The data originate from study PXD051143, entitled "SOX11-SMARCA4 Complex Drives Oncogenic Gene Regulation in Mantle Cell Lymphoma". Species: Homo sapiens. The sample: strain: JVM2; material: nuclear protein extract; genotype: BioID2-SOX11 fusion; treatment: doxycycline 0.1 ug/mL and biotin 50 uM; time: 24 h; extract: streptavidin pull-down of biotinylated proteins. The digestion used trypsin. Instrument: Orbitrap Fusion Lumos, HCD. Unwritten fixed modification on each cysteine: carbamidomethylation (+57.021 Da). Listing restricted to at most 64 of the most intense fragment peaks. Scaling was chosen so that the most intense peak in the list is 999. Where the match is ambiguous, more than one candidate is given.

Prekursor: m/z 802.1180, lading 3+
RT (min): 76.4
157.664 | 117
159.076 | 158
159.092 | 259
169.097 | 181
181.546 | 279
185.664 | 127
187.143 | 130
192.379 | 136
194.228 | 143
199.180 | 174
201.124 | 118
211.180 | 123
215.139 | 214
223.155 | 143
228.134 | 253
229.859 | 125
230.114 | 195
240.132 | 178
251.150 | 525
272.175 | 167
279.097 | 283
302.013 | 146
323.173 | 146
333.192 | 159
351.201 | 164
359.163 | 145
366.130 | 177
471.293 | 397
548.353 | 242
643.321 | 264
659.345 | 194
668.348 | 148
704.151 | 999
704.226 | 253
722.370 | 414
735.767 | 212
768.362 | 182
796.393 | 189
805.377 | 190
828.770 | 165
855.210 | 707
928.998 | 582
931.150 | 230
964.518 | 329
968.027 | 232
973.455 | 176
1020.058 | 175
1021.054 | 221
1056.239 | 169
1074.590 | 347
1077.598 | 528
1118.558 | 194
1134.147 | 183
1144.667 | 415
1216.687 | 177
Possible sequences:
1) HLLLAPSDVAGWGIFIKDPVQK (prob. 90%)
Mods: none; Elemental formula: C114H178N28O29; Calculated mass: 2403.3315 Da; Backbone bonds with an ion: 9 of 21; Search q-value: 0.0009
Ions assigned: {"159.092": "W immonium", "223.155": "a2+", "228.134": "int(VAG)", "251.150": "b2+", "471.293": "y4+", "548.353": "b5+", "659.345": "b13++", "928.998": "y17++", "964.518": "y18++", "1021.054": "y19++", "1074.590": "b11+", "1077.598": "y20++", "1134.147": "y21++", "1144.667": "y10+"}